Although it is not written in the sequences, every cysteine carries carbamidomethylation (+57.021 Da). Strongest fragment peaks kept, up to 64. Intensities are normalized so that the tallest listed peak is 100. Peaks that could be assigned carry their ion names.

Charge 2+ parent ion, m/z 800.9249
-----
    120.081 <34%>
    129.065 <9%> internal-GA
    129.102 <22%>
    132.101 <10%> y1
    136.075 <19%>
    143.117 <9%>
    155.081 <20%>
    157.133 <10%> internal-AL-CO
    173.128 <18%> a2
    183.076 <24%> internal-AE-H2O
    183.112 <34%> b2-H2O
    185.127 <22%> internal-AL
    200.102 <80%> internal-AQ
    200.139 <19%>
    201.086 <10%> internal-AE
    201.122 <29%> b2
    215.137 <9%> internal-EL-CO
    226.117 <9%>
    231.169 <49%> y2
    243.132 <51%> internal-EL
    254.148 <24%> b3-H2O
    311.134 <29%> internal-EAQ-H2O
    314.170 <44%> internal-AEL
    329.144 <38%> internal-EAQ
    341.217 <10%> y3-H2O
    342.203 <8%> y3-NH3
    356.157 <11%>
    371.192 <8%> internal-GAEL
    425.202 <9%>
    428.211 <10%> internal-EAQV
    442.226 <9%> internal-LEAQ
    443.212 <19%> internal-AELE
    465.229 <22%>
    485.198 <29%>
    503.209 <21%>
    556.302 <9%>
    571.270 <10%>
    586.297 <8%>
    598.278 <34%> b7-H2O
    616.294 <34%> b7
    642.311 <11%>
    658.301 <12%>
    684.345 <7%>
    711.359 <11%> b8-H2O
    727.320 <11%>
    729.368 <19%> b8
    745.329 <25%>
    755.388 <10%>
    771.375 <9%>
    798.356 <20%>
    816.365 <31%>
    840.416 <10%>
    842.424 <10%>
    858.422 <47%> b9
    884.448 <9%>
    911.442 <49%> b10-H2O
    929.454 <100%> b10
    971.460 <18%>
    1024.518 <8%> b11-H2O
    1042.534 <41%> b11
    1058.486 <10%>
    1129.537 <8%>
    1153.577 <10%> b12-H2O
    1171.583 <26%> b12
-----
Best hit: ISASGAELEALEAQVL [firm]
Modified residues: none
Precursor mass error: -0.2 ppm
Share of listed intensity explained: 68%
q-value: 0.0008
Measured neutral mass: 1599.835 Da
Cleavage: one end was not made by the enzyme
Stretches of unproven order: I1-S2, A3-E7, A13-Q14

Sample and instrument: Proteolysis was carried out with trypsin. The experiment used Q Exactive Plus as its mass spectrometer.